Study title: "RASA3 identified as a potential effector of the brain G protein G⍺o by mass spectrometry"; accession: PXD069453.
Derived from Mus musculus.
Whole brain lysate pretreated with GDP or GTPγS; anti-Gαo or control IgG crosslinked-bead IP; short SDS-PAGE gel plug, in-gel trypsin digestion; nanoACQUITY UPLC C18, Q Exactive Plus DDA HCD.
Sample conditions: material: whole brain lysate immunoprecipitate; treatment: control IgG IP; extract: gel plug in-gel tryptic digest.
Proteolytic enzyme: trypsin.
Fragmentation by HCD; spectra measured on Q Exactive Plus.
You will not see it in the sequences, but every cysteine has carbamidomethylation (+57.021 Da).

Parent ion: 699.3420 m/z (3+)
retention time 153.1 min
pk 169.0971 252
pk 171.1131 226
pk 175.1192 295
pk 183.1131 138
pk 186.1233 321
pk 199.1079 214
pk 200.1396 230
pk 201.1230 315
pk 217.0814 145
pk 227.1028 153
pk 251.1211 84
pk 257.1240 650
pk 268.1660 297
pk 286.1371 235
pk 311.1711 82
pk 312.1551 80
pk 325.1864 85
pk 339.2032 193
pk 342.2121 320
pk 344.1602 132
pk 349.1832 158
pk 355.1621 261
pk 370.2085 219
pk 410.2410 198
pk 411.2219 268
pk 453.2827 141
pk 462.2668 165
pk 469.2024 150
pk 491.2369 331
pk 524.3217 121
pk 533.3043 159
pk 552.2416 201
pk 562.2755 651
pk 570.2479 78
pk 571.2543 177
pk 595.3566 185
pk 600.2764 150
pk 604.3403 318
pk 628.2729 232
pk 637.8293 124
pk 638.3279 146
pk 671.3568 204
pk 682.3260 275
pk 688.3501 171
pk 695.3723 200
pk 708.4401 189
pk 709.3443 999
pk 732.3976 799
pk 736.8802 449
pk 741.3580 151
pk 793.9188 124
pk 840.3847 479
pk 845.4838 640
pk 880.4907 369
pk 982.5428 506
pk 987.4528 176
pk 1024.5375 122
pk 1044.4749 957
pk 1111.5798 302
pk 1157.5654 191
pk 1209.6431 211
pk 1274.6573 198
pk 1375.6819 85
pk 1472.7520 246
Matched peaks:
mz,ion
175.1192,y1
491.2369,y4
562.2755,y5
709.3443,y6
840.3847,y7
987.4528,y8
1044.4749,y9
1157.5654,y10
257.1240,b3
370.2085,b4
342.2121,a4
325.1864,int. NIP
355.1621,int. PEQ
469.2024,int. PEQN
570.2479,int. PEQNT
First choice: AANIPEQNTIGFMFACVGR 99%
Mods: only the fixed ones | Monoisotopic mass: 2094.9979 Da | Error: +3.0 ppm | Intensity explained: 35% | Bond coverage: 10 of 18 | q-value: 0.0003 | Measured neutral mass: 2095.004 Da